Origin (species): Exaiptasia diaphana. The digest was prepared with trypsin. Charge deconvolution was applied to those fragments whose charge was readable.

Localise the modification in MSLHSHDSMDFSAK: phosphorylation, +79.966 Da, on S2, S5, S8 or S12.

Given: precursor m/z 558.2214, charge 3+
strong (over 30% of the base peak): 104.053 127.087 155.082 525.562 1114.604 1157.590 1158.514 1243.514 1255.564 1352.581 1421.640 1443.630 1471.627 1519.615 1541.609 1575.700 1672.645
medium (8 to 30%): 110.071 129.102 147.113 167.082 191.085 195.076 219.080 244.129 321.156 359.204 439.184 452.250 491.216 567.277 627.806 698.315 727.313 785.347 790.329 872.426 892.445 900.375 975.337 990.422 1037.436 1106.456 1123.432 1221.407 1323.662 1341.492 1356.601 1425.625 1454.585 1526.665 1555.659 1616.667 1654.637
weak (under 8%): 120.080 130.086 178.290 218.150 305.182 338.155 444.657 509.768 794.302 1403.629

Putting the modification on S5 matches b(2) at 219.080, y(11) at 1341.492 and y(12) at 1454.585; putting it on S2 does not. The ion evidence from y(7) at 785.347, y(8) at 900.375 and y(9) at 1037.436 matches a modified S5 and not a modification on S8. Checked against y(4) at 452.250, y(7) at 785.347 and b(10) at 1221.407: S5 fits, no fit for S12. The modification is placed on S5, which gives MSLHS[Phospho]HDSMDFSAK.

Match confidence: very likely
Next best: MS[Phospho]LHSHDSMDFSAK [long shot]
Ion assignments, taking the likeliest candidate: y(1) (147.11), y(2) (218.15), y(3) (305.18), y(4) (452.25), y(5) (567.28), y(6) (698.32), y(7) (785.35), y(8) (900.38), y(9) (1037.44), y(11) (1341.49), y(12) (1454.59), y(13) (1541.61), b(2) (219.08), b(7)²⁺ (444.66), b(8) (975.34), b(10) (1221.41), y(1)-H2O (129.10), y(1)-NH3 (130.09), y(10)-H3PO4 (1106.46), y(11)-H3PO4 (1243.51), y(12)-H3PO4 (1356.60), y(13)-H3PO4 (1443.63), b(6)-H3PO4²⁺ (338.16), b(7)-H3PO4 (790.33), b(8)-H3PO4²⁺ (439.18), b(10)-H3PO4 (1123.43), a(2) (191.09), prec-H3PO4³⁺ (525.56), prec (1672.65), imm. M (104.05), imm. H (110.07), imm. F (120.08)